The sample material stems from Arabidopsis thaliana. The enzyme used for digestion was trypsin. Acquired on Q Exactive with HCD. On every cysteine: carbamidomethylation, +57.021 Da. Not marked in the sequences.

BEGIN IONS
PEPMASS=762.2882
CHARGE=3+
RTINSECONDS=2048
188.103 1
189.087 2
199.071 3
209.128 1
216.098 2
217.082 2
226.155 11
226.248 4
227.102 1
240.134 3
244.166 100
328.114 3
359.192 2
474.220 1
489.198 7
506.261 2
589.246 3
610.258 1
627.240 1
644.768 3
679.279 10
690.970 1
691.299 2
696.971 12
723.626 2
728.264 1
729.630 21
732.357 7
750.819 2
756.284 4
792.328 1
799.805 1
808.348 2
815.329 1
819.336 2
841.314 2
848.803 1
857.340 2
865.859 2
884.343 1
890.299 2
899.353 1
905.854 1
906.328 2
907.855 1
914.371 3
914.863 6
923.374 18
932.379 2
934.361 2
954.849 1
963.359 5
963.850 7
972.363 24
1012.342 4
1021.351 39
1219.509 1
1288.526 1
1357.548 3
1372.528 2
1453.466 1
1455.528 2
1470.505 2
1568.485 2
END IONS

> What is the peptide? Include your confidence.
DTEKDTEDRES[Phospho]S[Phospho]PEFDPK
Match confidence: secure, 99%
Could also be: none close

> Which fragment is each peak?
[(189.087, "a2"), (199.071, "b2-H2O"), (217.082, "b2"), (226.155, "y2-H2O"), (227.102, "int PE"), (244.166, "y2"), (328.114, "b3-H2O"), (359.192, "y3"), (474.220, "b4"), (489.198, "int PEFD"), (506.261, "y4"), (589.246, "b5"), (610.258, "b10²⁺"), (644.768, "b11-H3PO4²⁺"), (728.264, "b12-H3PO4²⁺"), (729.630, "p-H3PO4³⁺"), (732.357, "y6"), (756.284, "p-H2O³⁺"), (819.336, "b7"), (841.314, "b14-H3PO4²⁺"), (848.803, "y13²⁺"), (857.340, "y14-H3PO4²⁺"), (890.299, "b14²⁺"), (899.353, "y7"), (906.328, "y14²⁺"), (934.361, "b8"), (972.363, "b16-H3PO4²⁺"), (1012.342, "b16-H2O²⁺"), (1021.351, "b16²⁺"), (1219.509, "b10"), (1288.526, "b11-H3PO4"), (1455.528, "b12-H3PO4")]